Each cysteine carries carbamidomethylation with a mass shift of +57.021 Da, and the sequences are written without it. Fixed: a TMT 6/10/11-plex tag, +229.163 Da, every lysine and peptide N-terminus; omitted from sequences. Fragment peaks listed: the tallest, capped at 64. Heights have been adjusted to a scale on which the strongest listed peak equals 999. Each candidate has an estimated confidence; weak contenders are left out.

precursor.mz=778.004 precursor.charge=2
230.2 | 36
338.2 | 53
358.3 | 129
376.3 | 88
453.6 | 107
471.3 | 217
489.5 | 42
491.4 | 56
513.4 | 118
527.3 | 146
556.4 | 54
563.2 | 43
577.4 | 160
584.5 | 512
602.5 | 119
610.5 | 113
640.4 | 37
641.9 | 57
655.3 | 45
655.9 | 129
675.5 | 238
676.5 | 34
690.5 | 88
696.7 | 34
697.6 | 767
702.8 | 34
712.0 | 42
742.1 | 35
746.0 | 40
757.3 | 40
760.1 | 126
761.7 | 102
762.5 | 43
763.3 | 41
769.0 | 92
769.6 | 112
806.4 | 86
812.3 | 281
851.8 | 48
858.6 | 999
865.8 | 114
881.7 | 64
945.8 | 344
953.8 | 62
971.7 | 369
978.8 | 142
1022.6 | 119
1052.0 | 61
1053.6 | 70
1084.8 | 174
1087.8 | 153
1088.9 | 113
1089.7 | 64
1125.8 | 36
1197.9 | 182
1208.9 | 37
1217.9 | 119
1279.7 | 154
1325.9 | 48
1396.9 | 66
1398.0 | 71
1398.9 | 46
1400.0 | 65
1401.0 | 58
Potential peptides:
1. QLILPALGSGK (confidence 99%)
Formula: C66[13C]8H129N15[15N]2O18
Calculated mass: 1553.9911 Da
Intensity explained: 51%
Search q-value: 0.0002
Protein: Pseudouridylate synthase RPUSD4, mitochondrial (RPUSD4, Q96CM3)
Taxon: Homo sapiens
Peak annotations: 358.3 (b1); 376.3 (y1); 471.3 (b2); 556.4 (a3); 577.4 (y4); 584.5 (b3); 690.5 (y5); 697.6 (b4); 761.7 (y6); 769.0 (p-H2O^2); 858.6 (y7); 865.8 (b6); 953.8 (y8-H2O); 971.7 (y8); 978.8 (b7); 1084.8 (y9); 1197.9 (y10)

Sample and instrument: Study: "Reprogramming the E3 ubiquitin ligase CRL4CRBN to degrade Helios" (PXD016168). The specimen is from Homo sapiens. Sample details: run type: fraction series; strain: Jurkat; material: cells; health: T-cell acute lymphoblastic leukemia cell line; time: 4 hours; tmt channels: vehicle (DMSO) x3, ALV1 1 µM, ALV2 1 µM; fraction: 16. Proteolysis: trypsin. MS instrument: Orbitrap Fusion Lumos | fragmentation: CID. Fragments were measured at unit resolution, so match them within 0.5 m/z.